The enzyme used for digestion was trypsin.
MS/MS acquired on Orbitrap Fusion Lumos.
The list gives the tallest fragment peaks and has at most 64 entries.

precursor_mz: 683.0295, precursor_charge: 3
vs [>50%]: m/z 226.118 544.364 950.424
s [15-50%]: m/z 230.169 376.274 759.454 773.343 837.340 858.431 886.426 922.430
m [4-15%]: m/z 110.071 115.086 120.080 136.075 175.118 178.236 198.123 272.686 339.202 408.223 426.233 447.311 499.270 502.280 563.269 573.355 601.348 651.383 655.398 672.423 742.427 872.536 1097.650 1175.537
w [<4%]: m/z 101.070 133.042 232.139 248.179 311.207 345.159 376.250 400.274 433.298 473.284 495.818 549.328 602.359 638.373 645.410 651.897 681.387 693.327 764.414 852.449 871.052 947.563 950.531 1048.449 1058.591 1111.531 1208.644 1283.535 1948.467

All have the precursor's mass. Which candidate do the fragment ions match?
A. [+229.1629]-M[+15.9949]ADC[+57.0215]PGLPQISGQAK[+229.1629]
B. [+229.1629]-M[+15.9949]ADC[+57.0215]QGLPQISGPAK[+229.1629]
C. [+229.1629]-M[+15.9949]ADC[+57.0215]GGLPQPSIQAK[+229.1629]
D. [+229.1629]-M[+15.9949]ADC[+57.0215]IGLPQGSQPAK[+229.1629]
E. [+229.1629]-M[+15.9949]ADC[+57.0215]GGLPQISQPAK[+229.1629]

E, which is [+229.1629]-M[+15.9949]ADC[+57.0215]GGLPQISQPAK[+229.1629].

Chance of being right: 0.99
Fragment annotation:
* 101.07 = Q immonium
* 133.04 = C(cam) immonium
* 198.12 = int. PQ-CO
* 226.12 = int. PQ
* 230.17 = whole tag
* 272.69 = y(3)++
* 339.20 = int. LPQ
* 376.27 = y(1)+
* 426.23 = int. PQIS
* 447.31 = y(2)+
* 499.27 = b(3)-CH4SO+
* 544.36 = y(3)+
* 549.33 = y(8)++
* 563.27 = b(3)+
* 655.40 = y(4)-NH3+
* 672.42 = y(4)+
* 742.43 = y(5)-NH3+
* 759.45 = y(5)+
* 773.34 = b(6)-CH4SO+
* 837.34 = b(6)+
* 872.54 = y(6)+
* 886.43 = b(7)-CH4SO+
* 922.43 = a(7)+
* 950.42 = b(7)+
* 1097.65 = y(8)+
* 1111.53 = b(9)-CH4SO+
* 1175.54 = b(9)+